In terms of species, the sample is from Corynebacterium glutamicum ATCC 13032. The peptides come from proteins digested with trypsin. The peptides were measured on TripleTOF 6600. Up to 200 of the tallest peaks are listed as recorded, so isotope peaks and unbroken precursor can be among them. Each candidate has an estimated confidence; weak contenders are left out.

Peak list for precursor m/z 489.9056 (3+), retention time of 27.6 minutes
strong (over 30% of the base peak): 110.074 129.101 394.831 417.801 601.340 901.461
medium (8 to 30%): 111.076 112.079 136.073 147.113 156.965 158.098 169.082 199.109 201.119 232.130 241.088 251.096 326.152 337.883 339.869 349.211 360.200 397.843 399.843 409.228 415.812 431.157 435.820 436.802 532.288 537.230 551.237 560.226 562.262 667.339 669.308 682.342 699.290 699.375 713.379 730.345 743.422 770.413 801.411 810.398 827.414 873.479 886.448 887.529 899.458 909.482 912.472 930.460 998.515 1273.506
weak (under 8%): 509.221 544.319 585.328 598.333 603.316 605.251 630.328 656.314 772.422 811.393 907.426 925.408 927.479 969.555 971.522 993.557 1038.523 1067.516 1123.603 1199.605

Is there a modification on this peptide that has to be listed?
None.

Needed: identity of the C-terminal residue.
R, arginine.

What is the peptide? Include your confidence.
TPAMHEAEGLAQGR [99%]

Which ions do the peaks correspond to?
  110.074 H immonium
  199.109 b_2
  360.200 y_3
  544.319 y_5
  601.340 y_6
  801.411 y_8
  930.460 y_9
  1067.516 y_10

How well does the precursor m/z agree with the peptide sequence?
Calculated m/z 489.9051 implies an error of +0.9 ppm.

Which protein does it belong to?
Quinate/shikimate dehydrogenase (NAD(+)) (aroE, Q9X5C9), residues 19 to 32.

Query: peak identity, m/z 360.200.
m/z 360.200 = y_3; the last 3 residues (QGR), charge 1+.

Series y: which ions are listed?
y3, y5, y6, y8, y9 and y10.